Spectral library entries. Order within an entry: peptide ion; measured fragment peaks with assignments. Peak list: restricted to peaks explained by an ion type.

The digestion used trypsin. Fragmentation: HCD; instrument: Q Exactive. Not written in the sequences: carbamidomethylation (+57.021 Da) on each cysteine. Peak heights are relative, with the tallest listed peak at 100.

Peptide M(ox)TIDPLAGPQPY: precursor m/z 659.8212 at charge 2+
127.09 2 int(GP-CO)
129.07 1 int(AG)
136.08 4 imm Y
155.08 3 int(GP)
182.08 6 y1
183.15 2 int(PL-CO)
185.09 1 b2-CH4SO
198.12 2 int(PQ-CO)
211.14 3 int(PL)
221.10 2 a2
226.12 17 int(PQ)
249.09 8 b2
279.13 100 y2
282.18 5 int(PLA)
283.14 9 int(GPQ)
326.17 3 int(IDP)
334.18 1 a3
339.20 2 int(PLAG)
344.16 2 b3-H2O
354.18 4 int(AGPQ)
362.17 4 b3
380.19 1 int(GPQP)
389.18 1 y3-H2O
390.17 1 y3-NH3
397.21 3 int(DPLA)
459.19 3 b4-H2O
477.20 9 b4
487.22 3 y4-NH3
556.24 1 b5-H2O
561.26 2 y5
564.32 4 int(PLAGPQ)
574.25 2 b5
623.34 1 b6-CH4SO
669.32 2 b6-H2O
687.34 4 b6
694.38 3 b7-CH4SO
740.36 2 b7-H2O
751.39 2 b8-CH4SO
758.37 9 b7
797.38 3 b8-H2O
815.39 6 b8
1040.50 2 b10
Conf.: very high

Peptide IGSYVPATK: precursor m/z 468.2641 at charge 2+
129.10 35 y1-H2O
130.09 16 y1-NH3
136.07 23 imm Y
143.12 10 a2
147.11 35 y1
171.11 17 b2
230.15 6 a3
248.16 16 y2
270.14 13 int(PAT)
290.11 12 int(GSY-H2O)
308.12 9 int(GSY)
398.24 7 y4-H2O
416.25 100 y4
515.32 14 y5
678.37 5 y6
765.41 10 y7
804.42 5 y8-H2O
822.43 25 y8
Conf.: very high

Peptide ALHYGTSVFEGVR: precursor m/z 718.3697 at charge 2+
110.07 100 imm H
112.09 3 imm R-NH3
120.08 3 imm F
136.08 15 imm Y
157.13 3 a2
158.09 2 y1-NH3
175.12 13 y1
185.13 1 b2
251.15 4 int(LH)
273.13 12 int(HY-CO)
274.19 1 y2
301.13 14 int(HY)
304.18 15 b3-H2O
322.19 43 b3
331.21 10 y3
457.25 3 a4
485.25 3 b4
590.28 2 y5-NH3
607.32 3 y5
617.31 3 y11-H2O²⁺
617.80 4 y11-NH3²⁺
622.32 2 b12-H2O²⁺
626.31 22 y11²⁺
706.39 3 y6
793.41 6 y7
894.46 6 y8
933.47 3 y9-H2O
951.49 54 y9
1096.53 2 y10-H2O
1114.55 51 y10
1251.60 4 y11
Conf.: very high